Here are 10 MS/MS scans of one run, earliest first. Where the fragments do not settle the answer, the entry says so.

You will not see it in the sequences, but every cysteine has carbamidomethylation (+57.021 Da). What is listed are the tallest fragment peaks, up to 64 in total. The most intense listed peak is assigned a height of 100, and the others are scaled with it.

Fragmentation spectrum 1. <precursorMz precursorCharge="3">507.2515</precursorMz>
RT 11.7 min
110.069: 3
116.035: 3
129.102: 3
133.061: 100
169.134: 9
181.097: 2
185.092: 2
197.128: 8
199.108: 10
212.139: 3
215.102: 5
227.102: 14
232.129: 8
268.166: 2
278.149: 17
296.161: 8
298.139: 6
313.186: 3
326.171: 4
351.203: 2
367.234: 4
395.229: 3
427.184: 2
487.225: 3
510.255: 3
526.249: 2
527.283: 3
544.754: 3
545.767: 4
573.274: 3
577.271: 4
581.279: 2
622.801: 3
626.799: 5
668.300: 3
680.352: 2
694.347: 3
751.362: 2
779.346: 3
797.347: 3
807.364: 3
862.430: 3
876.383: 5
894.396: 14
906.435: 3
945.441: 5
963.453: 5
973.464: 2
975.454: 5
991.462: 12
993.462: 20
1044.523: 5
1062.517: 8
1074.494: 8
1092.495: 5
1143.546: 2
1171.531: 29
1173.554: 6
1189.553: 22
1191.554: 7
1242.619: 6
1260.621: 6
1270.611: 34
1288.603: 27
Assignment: VPEAEKDHSPPTVN
Confidence in the match: 99%
Calculated monoisotopic mass: 1518.7314 Da
Intensity explained: 62%
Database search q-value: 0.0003
Source protein: Uncharacterized protein (SMACR_05340, A0A8S8ZSR6)
Observed mass: 1518.733 Da
Termini: one end was not made by the enzyme
Fragment assignments:
- imm(H), 110.069
- y1-NH3, 116.035
- y1, 133.061
- a2, 169.134
- PT-H2O internal, 181.097
- SP internal, 185.092
- b2, 197.128
- PT internal, 199.108
- y2-NH3, 215.102
- PE internal, 227.102
- y2, 232.129
- PPT-H2O internal, 278.149
- PPT internal, 296.161
- PEA internal, 298.139
- b3, 326.171
- PPTV internal, 395.229
- PEAE internal, 427.184
- y5-NH3, 510.255
- b5, 526.249
- y5, 527.283
- b10++, 545.767
- b13++, 694.347
- y7, 751.362
- b8, 906.435
- b9-H2O, 975.454
- b9, 993.462
- a12, 1260.621
- b12-H2O, 1270.611
- b12, 1288.603

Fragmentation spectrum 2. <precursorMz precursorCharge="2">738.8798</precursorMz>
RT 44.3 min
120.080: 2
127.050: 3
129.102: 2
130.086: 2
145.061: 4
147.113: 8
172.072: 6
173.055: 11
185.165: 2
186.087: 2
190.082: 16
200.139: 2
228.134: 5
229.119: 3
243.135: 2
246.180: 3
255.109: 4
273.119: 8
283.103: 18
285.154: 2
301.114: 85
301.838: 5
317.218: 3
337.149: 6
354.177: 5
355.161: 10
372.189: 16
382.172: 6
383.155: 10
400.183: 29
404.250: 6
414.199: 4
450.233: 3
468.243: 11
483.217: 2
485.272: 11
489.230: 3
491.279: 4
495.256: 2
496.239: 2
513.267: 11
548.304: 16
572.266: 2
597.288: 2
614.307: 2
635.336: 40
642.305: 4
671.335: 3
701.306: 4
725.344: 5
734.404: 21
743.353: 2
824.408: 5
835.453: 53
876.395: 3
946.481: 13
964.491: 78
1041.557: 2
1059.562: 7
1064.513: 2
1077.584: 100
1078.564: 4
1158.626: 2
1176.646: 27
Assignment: N[+0.9840]GQVLETVSGSSAVK
Confidence in the match: 98%
Calculated monoisotopic mass: 1475.7468 Da
Intensity explained: 85%
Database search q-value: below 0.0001
Source protein: Thioredoxin domain-containing protein (SMACR_08463, A0A8S8ZHC2)
Observed mass: 1475.745 Da
Fragment assignments:
- y1-H2O, 129.102
- y1-NH3, 130.086
- a2, 145.061
- y1, 147.113
- b2, 173.055
- GQ internal, 186.087
- QV-CO internal, 200.139
- QV internal, 228.134
- LE internal, 243.135
- y2, 246.180
- a3, 273.119
- b3-H2O, 283.103
- GQV internal, 285.154
- b3, 301.114
- y3, 317.218
- a4, 372.189
- b4-H2O, 382.172
- b4-NH3, 383.155
- b4, 400.183
- y4, 404.250
- a5, 485.272
- y5, 491.279
- b5-H2O, 495.256
- b5-NH3, 496.239
- b5, 513.267
- y6, 548.304
- y7, 635.336
- b6, 642.305
- b7-H2O, 725.344
- y8, 734.404
- b7, 743.353
- b8-H2O, 824.408
- y9, 835.453
- y10-H2O, 946.481
- y10, 964.491
- y11-H2O, 1059.562
- y11, 1077.584
- y12-H2O, 1158.626
- y12, 1176.646

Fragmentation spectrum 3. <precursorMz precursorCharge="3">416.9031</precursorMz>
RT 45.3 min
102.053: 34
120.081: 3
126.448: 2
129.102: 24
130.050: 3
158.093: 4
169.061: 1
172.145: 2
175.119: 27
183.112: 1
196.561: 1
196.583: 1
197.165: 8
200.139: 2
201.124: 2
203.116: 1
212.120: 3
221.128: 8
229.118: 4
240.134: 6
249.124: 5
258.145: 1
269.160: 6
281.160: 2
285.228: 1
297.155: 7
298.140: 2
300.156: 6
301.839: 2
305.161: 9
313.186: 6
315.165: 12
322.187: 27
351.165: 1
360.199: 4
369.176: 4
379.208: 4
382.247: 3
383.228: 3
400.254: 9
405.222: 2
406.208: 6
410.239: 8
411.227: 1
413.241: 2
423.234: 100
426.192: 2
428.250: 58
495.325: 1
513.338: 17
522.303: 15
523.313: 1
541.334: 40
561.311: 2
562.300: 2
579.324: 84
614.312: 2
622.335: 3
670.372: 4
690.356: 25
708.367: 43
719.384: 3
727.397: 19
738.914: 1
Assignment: KADLLEGVTFR
Confidence in the match: 99%
Calculated monoisotopic mass: 1247.6874 Da
Intensity explained: 82%
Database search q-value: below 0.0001
Source protein: Phosphoacetylglucosamine mutase (SMACR_05188, A0A8S8ZSI7)
Observed mass: 1247.687 Da
Termini: one end was not made by the enzyme
Fragment assignments:
- imm(F), 120.081
- y1-NH3, 158.093
- a2, 172.145
- y1, 175.119
- b2-NH3, 183.112
- b2, 200.139
- VT internal, 201.124
- y3-H2O++, 203.116
- y3++, 212.120
- TF-CO internal, 221.128
- DL internal, 229.118
- GVT-H2O internal, 240.134
- TF internal, 249.124
- GVT internal, 258.145
- y5-H2O++, 281.160
- b3-H2O, 297.155
- b3-NH3, 298.140
- ADL internal, 300.156
- y2-NH3, 305.161
- b3, 315.165
- y2, 322.187
- a4, 400.254
- y3-H2O, 405.222
- y3-NH3, 406.208
- b4-H2O, 410.239
- y7++, 411.227
- ADLL internal, 413.241
- y3, 423.234
- b4, 428.250
- a5, 513.338
- y4, 522.303
- b5, 541.334
- y5-H2O, 561.311
- y5-NH3, 562.300
- y5, 579.324
- b6, 670.372
- y6-H2O, 690.356
- y6, 708.367
- b7, 727.397

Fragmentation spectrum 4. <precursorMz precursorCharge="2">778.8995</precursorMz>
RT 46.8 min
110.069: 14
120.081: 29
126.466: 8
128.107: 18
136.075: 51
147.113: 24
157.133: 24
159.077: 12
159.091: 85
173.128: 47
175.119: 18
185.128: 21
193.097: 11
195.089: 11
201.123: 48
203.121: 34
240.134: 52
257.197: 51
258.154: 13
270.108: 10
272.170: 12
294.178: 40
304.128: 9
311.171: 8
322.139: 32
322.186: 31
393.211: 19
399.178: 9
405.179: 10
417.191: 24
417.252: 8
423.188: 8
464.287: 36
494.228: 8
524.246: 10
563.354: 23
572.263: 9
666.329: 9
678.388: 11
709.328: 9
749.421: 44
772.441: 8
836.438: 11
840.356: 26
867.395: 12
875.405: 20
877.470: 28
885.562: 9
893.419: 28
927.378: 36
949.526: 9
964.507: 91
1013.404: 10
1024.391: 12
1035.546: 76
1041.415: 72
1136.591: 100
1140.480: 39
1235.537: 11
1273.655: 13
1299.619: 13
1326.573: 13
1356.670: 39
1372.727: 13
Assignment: VTGYTASQADVAVFK
Confidence in the match: 99%
Calculated monoisotopic mass: 1555.7882 Da
Intensity explained: 49%
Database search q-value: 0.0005
Source protein: Elongation factor 1-beta (SMACR_07431, A0A8S8ZQ80)
Observed mass: 1555.784 Da
Termini: one end was not made by the enzyme
Fragment assignments:
- imm(F), 120.081
- imm(Y), 136.075
- y1, 147.113
- TG internal, 159.077
- a2, 173.128
- b2, 201.123
- b3-H2O, 240.134
- y2, 294.178
- TGY-H2O internal, 304.128
- TGY internal, 322.139
- VAVF internal, 417.252
- TGYT internal, 423.188
- y4, 464.287
- y5, 563.354
- y6, 678.388
- y7, 749.421
- y8, 877.470
- y9, 964.507
- y10, 1035.546
- y11, 1136.591
- y13, 1356.670

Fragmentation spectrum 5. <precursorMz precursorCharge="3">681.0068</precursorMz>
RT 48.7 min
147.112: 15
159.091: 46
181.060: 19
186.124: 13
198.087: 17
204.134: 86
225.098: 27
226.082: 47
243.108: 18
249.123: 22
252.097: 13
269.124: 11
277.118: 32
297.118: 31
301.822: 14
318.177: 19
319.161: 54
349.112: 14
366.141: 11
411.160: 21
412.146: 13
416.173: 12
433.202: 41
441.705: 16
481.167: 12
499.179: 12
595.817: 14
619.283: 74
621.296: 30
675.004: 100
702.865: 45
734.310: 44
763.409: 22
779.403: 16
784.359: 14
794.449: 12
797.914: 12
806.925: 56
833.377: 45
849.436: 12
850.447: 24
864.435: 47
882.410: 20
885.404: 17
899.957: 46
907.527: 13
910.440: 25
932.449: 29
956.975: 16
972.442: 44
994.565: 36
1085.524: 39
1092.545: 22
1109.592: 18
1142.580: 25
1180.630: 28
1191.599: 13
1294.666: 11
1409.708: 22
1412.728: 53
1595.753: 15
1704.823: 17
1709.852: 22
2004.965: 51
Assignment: QNADSLNRPIVVDWNN[+0.9840]GK
Confidence in the match: 95%
Calculated monoisotopic mass: 2040.0025 Da
Intensity explained: 65%
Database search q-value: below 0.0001
Source protein: Uncharacterized protein (SMACR_05767, A0A8S8ZRZ6)
Observed mass: 2039.999 Da
Fragment assignments:
- y1, 147.112
- imm(W), 159.091
- y2-H2O, 186.124
- y2, 204.134
- b2-H2O, 225.098
- b2-NH3, 226.082
- b2, 243.108
- b3-NH3, 297.118
- y3, 319.161
- b4-H2O, 411.160
- b4-NH3, 412.146
- y4-NH3, 416.173
- y4, 433.202
- b8-NH3++, 441.705
- b5-NH3, 499.179
- b11-H2O++, 595.817
- y5, 619.283
- precursor-H2O+++, 675.004
- b13-H2O++, 702.865
- y6, 734.310
- y13++, 763.409
- y14-H2O++, 797.914
- y14++, 806.925
- y7, 833.377
- y15++, 864.435
- b8-NH3, 882.410
- y16++, 899.957
- b16-H2O++, 910.440
- y8, 932.449
- y17++, 956.975
- b10-NH3, 1092.545
- y10, 1142.580
- y12, 1412.728
- y15-H2O, 1709.852

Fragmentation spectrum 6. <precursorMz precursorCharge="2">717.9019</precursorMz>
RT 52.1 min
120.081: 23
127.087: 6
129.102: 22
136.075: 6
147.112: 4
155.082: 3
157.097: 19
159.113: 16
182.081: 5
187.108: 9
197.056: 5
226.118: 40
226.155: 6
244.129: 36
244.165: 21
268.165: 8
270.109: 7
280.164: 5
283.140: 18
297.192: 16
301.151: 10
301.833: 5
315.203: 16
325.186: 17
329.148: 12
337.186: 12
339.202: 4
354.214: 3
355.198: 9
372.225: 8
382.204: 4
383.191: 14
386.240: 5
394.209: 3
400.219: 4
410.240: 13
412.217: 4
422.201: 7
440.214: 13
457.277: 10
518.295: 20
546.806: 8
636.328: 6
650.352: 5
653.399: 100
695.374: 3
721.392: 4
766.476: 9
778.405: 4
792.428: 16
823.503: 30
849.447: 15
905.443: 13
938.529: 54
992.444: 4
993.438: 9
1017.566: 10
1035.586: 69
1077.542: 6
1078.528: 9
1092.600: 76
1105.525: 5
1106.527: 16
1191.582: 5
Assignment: GVSVGPN[+0.9840]GIPVAAAPK
Confidence in the match: 99%
Calculated monoisotopic mass: 1433.7878 Da
Intensity explained: 71%
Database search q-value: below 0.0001
Source protein: Nucleolar protein 58 (SMACR_08272, A0A8S8ZKM5)
Observed mass: 1433.789 Da
Fragment assignments:
- GP-CO internal, 127.087
- a2, 129.102
- y1, 147.112
- GP internal, 155.082
- b2, 157.097
- VS-CO internal, 159.113
- VS internal, 187.108
- b3-H2O, 226.118
- y2-H2O, 226.155
- b3, 244.129
- y2, 244.165
- GIP internal, 268.165
- GPN[+0.9840] internal, 270.109
- y3-H2O, 297.192
- y3, 315.203
- b4-H2O, 325.186
- PVAA internal, 339.202
- a5, 372.225
- b5-H2O, 382.204
- PN[+0.9840]GI internal, 383.191
- y4, 386.240
- b5, 400.219
- PVAAA internal, 410.240
- y5, 457.277
- y11++, 518.295
- y12++, 546.806
- y7, 653.399
- y8, 766.476
- y9, 823.503
- y10, 938.529
- y11, 1035.586
- y12, 1092.600

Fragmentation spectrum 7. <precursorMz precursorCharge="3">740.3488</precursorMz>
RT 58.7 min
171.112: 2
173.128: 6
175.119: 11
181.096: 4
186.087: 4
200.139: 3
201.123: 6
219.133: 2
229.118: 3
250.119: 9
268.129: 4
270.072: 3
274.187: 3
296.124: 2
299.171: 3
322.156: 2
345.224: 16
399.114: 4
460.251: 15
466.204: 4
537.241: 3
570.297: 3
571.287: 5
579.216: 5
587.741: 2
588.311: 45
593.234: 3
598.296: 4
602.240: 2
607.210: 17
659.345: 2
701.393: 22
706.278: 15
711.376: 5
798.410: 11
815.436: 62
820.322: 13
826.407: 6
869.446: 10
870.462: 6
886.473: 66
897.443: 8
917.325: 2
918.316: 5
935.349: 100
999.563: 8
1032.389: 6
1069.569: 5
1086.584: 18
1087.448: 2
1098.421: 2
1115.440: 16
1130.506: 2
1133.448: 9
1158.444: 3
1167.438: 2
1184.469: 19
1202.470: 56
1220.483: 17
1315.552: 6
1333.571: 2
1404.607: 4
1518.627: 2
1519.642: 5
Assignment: DN[-17.0265]GEAHVNDPTSIANIQDAVR
Confidence in the match: 70%
Observed mass: 2218.025 Da
Fragment assignments:
- AV internal, 171.112
- SI-CO internal, 173.128
- y1, 175.119
- AN internal, 186.087
- SI internal, 201.123
- b3, 270.072
- y2, 274.187
- IAN internal, 299.171
- y3, 345.224
- b4, 399.114
- y4, 460.251
- HVND internal, 466.204
- y5-H2O, 570.297
- y5-NH3, 571.287
- a6, 579.216
- y5, 588.311
- b6, 607.210
- y6, 701.393
- b7, 706.278
- y7-NH3, 798.410
- y7, 815.436
- b8, 820.322
- y8-NH3, 869.446
- y8, 886.473
- b9-NH3, 918.316
- b9, 935.349
- y9, 999.563
- y10-NH3, 1069.569
- y10, 1086.584
- b11-H2O, 1115.440
- b11, 1133.448
- b12-H2O, 1202.470
- b12, 1220.483
- b13-H2O, 1315.552
- b13, 1333.571
- b14, 1404.607

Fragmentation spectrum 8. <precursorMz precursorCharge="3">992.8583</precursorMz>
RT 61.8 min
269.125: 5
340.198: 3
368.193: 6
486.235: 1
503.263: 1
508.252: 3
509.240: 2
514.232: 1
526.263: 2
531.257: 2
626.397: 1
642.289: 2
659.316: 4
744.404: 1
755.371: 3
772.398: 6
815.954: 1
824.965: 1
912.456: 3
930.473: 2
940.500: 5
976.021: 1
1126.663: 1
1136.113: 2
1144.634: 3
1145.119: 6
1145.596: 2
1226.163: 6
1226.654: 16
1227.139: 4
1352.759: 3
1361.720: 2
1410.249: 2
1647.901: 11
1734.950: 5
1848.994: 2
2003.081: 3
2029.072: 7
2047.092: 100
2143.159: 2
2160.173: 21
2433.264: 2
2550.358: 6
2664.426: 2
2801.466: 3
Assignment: SAPGNVYQLPTNSPPTPELGSSRPLLQR
Confidence in the match: 90%
Calculated monoisotopic mass: 2975.5465 Da
Intensity explained: 78%
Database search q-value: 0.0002
Source protein: Mid2 domain-containing protein (SMACR_09694, A0A8S8Z9J4)
Observed mass: 2975.553 Da
Termini: one end was not made by the enzyme
Fragment assignments:
- PGN internal, 269.125
- PGNV internal, 368.193
- b6-H2O, 508.252
- b6-NH3, 509.240
- b6, 526.263
- PGNVY internal, 531.257
- y5, 626.397
- PGNVYQ internal, 659.316
- y15-NH3++, 815.954
- b9-H2O, 912.456
- b9, 930.473
- y10, 1126.663
- y21-NH3++, 1136.113
- y21++, 1144.634
- y22++, 1226.163
- y12, 1352.759
- y15, 1647.901
- y16, 1734.950
- y17, 1848.994
- y19-H2O, 2029.072
- y19, 2047.092
- y20-NH3, 2143.159
- y20, 2160.173
- y22-H2O, 2433.264
- y23, 2550.358
- y24, 2664.426
- y26-NH3, 2801.466

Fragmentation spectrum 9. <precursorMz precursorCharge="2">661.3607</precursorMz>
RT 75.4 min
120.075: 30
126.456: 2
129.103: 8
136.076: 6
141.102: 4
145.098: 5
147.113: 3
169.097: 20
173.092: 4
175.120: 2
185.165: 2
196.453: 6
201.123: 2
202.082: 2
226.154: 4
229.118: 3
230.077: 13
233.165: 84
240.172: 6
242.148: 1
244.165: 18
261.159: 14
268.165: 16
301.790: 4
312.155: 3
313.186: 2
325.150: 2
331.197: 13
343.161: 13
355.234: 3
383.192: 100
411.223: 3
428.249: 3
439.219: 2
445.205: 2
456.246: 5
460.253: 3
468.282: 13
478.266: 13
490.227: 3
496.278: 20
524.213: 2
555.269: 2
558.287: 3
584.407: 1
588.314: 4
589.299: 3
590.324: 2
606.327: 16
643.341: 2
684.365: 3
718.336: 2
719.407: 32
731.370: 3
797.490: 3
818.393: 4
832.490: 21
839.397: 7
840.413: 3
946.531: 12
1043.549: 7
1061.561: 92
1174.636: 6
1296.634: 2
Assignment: FLN[+0.9840]NILQFSPK
Confidence in the match: 98%
Calculated monoisotopic mass: 1320.7078 Da
Intensity explained: 58%
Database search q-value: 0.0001
Source protein: NMDA receptor-regulated protein 1 (SMACR_03026, A0A8S8ZTY5)
Observed mass: 1320.707 Da
Fragment assignments:
- y1-H2O, 129.103
- y1, 147.113
- LN[+0.9840]-CO internal, 201.123
- N[+0.9840]N-CO internal, 202.082
- y2-H2O, 226.154
- LN[+0.9840] internal, 229.118
- N[+0.9840]N internal, 230.077
- a2, 233.165
- LQ internal, 242.148
- y2, 244.165
- b2, 261.159
- y3-H2O, 313.186
- y3, 331.197
- LN[+0.9840]N internal, 343.161
- ILQ internal, 355.234
- LN[+0.9840]NI internal, 456.246
- y4-H2O, 460.253
- y4, 478.266
- b4, 490.227
- y5-H2O, 588.314
- y5-NH3, 589.299
- y5, 606.327
- y6, 719.407
- y7, 832.490
- y8, 946.531
- y9-H2O, 1043.549
- y9, 1061.561
- y10, 1174.636

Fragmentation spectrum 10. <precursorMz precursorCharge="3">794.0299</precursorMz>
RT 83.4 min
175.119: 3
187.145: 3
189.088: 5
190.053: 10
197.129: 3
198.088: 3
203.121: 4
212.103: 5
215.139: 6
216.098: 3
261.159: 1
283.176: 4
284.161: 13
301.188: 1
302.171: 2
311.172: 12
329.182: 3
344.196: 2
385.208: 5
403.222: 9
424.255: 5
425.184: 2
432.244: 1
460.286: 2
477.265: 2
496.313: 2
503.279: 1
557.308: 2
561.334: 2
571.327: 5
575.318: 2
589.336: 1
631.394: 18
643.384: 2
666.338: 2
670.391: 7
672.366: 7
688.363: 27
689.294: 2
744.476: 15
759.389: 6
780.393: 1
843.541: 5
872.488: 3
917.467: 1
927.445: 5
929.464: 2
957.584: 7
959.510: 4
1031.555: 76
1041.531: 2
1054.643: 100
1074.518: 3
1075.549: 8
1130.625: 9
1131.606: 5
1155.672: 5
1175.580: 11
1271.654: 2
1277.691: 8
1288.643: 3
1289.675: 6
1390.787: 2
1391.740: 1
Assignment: VMEDDIYETDQIFNYAGDLK picked at isotope +1
Confidence in the match: 80%
Observed mass: 2379.068 Da (M+1 peak)
Fragment assignments:
- a2, 203.121
- y4, 432.244
- y5, 503.279
- y6, 666.338
- y7, 780.393
- y8, 927.445

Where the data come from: This sample is of Sordaria macrospora origin. Recorded for this sample: strain: R19027 (wild type); genotype: wild type; genome: PRJNA391581; material: mycelium; time: 7 days; medium: BMM liquid medium; method: trypsin digestion, pH 8. The sample was digested using trypsin.